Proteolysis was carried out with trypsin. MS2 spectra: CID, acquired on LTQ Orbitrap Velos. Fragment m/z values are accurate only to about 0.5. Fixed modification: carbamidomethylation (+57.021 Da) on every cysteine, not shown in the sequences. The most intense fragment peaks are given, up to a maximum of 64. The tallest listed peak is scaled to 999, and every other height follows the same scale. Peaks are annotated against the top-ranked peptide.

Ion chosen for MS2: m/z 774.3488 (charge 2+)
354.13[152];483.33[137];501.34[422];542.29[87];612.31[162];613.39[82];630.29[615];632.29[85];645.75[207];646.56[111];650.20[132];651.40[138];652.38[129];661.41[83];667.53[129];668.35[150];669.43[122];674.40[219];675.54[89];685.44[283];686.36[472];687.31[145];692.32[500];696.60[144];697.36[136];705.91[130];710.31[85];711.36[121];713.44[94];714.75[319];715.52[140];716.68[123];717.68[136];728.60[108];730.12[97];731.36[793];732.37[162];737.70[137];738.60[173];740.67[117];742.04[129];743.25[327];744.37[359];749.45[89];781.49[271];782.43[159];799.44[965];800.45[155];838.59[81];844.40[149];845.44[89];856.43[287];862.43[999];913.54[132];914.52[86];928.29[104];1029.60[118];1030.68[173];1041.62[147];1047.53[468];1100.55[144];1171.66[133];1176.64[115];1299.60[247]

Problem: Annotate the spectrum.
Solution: 862.43 (y8); 799.44 (b7); 692.32 (y6); 686.36 (b6); 1047.53 (y10); 501.34 (b4); 856.43 (b8); 781.49 (b7-H2O); 1299.60 (b12); 800.45 (b7 M+1); 354.13 (b3-H2O); 668.35 (b6-H2O); 844.40 (y8-H2O); 687.31 (b6 M+1); 1100.55 (b10); 483.33 (b4-H2O); 1171.66 (b11); 1176.64 (y11); 749.45 (y7)

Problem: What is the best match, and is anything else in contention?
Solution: EELEGQLGPM(ox)AQET
Est. probability: 85%
Other contenders: EELEGQLGP(ox)MAQET [15%]
Too few site-determining ions to place the modification firmly.

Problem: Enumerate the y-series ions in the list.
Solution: y6, y7, y8, y10 and y11.

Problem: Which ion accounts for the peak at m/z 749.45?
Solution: m/z 749.45 = y7; the last 7 residues (GPMAQET), charge 1+.

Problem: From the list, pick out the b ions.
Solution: b4, b6, b7, b8, b10, b11 and b12.

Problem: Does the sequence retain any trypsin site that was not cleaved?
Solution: Zero missed sites.